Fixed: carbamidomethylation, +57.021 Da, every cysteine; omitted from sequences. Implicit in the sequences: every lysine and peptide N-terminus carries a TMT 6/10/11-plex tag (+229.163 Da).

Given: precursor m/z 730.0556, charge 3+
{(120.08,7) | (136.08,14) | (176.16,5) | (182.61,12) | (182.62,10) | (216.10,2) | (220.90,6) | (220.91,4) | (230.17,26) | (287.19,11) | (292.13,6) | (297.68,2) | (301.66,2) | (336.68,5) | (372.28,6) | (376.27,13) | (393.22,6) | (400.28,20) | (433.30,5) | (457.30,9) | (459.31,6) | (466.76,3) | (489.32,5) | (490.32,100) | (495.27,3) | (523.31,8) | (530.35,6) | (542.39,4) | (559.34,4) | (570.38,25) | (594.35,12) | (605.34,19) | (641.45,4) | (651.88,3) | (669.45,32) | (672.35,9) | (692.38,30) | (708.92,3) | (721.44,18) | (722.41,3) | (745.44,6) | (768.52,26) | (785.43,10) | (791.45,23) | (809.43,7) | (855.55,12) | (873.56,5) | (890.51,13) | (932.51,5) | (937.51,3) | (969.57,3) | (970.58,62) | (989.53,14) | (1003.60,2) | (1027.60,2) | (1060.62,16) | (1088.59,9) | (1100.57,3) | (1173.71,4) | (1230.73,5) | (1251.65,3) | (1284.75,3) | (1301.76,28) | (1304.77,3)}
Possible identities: {"GEQQLFGVYQSQAM(ox)K": "99%"}
Formula: C91[13C]8H156N22[15N]2O29S; Monoisotopic mass: 2187.1400 Da; Mass error: +2.3 ppm; Intensity explained: 24%; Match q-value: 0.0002; Organism: Oceanidesulfovibrio marinus; Precursor neutral mass: 2187.145 Da; Order not fixed by the main ion series: E2-Q4
Explained peaks: y1 376.27; y2 523.31; y3 594.35; y3^2+ 297.68; y4 722.41; y5 809.43; y7 1100.57; b1 287.19; b4 672.35; b5 785.43; b6 932.51; b7 989.53; b8 1088.59; b9 1251.65; y2-64 459.31; y3-64 530.35; y5-64 745.44; Imm-F 120.08; Imm-Y 136.08; tag ion 230.17

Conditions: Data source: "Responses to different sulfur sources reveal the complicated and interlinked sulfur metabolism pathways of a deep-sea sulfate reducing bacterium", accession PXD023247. The sample was taken from Oceanidesulfovibrio marinus. Conditions of this sample: run type: fraction series; strain: CS1; material: cells. Digestion enzyme: trypsin. Measured on Q Exactive Plus (HCD).